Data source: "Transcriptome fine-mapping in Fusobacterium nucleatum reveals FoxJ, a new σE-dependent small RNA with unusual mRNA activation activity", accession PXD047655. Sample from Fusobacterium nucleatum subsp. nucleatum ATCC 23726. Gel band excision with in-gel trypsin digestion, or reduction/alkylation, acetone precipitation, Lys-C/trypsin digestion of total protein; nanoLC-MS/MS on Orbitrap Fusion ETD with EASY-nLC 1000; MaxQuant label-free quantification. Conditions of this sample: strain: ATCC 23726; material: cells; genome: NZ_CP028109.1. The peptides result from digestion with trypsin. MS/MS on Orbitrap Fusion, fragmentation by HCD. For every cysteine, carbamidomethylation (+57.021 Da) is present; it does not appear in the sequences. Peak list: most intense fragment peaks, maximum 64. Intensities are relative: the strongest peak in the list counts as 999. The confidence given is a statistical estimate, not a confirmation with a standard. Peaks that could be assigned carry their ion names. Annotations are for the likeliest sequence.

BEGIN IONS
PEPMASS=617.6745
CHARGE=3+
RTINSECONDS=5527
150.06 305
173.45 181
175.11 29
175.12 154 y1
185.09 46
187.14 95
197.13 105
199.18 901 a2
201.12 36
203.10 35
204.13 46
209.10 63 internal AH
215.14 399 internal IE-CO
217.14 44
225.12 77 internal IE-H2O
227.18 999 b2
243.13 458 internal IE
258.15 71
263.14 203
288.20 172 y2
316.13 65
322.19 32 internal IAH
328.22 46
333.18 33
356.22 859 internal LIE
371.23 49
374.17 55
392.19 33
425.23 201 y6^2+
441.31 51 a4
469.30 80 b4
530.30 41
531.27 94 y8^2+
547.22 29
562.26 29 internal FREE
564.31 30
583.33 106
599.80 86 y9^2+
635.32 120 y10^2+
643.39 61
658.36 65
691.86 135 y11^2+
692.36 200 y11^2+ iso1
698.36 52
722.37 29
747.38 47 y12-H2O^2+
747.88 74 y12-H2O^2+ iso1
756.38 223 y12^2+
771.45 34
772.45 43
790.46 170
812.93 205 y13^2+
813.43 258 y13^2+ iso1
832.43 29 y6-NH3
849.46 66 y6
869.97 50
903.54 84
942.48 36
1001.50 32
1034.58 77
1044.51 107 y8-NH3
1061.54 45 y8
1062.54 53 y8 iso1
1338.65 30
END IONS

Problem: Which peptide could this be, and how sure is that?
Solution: LLIEIAHPDFREELR
Reliability: 99%
Lower-ranked matches: none

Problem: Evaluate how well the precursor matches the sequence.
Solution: Compared with the calculated m/z (617.6756), the error amounts to -1.8 ppm.

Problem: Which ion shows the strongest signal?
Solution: Peak m/z 227.18 -> b2: the first 2 residues (LL), charge 1+.

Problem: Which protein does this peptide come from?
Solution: 4-hydroxybutyrate coenzyme A transferase (cat, D5RAM8), residues 410 to 424.

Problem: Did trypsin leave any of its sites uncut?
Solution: Yes, 1; the enzyme did not cut after R11.